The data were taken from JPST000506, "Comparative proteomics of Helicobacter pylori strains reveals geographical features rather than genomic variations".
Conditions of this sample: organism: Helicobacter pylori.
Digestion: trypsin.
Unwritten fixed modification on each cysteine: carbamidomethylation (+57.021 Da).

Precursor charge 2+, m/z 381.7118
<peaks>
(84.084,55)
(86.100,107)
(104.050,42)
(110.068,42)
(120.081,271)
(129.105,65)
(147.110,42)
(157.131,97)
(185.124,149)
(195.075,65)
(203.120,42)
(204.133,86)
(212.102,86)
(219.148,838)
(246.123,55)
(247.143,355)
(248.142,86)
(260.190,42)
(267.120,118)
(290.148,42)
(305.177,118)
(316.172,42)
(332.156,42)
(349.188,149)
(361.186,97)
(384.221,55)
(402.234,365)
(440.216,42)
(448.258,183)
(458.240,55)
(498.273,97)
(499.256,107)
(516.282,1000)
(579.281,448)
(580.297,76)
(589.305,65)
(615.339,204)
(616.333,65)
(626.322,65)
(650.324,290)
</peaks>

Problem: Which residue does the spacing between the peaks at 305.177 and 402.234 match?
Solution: The gap amounts to 97.057; the matching residue is proline (P) at residue mass 97.053.

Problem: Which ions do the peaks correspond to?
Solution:
516.282 → y5
219.148 → a2
402.234 → y4
247.143 → b2
120.081 → imm(F)
615.339 → y6
305.177 → y3
499.256 → y5-NH3
361.186 → b3
498.273 → y5-H2O
204.133 → y2
212.102 → int NP
248.142 → b2 iso1
129.105 → y1-H2O
616.333 → y6 iso1
384.221 → y4-H2O
458.240 → b4
147.110 → y1
440.216 → b4-H2O

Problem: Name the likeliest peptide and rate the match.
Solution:
#1 FVNPTGK (0.99)

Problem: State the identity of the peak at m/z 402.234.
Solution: It is y4 at m/z 402.234: the last 4 residues (PTGK), charge 1+.